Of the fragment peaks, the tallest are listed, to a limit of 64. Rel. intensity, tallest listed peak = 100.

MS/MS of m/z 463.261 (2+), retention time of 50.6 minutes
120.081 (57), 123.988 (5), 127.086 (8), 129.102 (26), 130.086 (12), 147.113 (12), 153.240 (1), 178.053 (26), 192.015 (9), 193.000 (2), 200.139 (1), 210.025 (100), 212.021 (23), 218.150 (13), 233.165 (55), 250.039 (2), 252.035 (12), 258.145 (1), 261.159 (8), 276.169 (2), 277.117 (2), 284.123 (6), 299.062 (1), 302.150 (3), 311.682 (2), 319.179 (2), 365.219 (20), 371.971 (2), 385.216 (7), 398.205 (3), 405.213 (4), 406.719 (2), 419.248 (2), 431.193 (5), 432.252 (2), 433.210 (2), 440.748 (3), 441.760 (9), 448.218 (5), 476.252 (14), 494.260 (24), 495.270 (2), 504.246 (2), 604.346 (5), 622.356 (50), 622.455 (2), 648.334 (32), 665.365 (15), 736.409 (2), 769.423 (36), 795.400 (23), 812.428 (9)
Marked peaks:
* 147.113 = y1
* 218.150 = y2
* 365.219 = y3
* 494.260 = y4
* 622.356 = y5
* 311.682 = y5++
* 769.423 = y6
* 385.216 = y6++
* 130.086 = y1-NH3
* 200.139 = y2-H2O
* 476.252 = y4-H2O
* 604.346 = y5-H2O
* 129.102 = a1
* 276.169 = a2
* 258.145 = internal KE
* 277.117 = internal EF
* 405.213 = internal FKE
* 120.081 = immonium F
Possible identities: {"(carb)-LFKEFAK": "weak, 45%", "LFK(carb)EFAK": "weak, 45%"}
Neutral mass: 924.507 Da

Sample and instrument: The protein sample was treated with trypsin for digestion. Instrument for these spectra: Q Exactive Plus.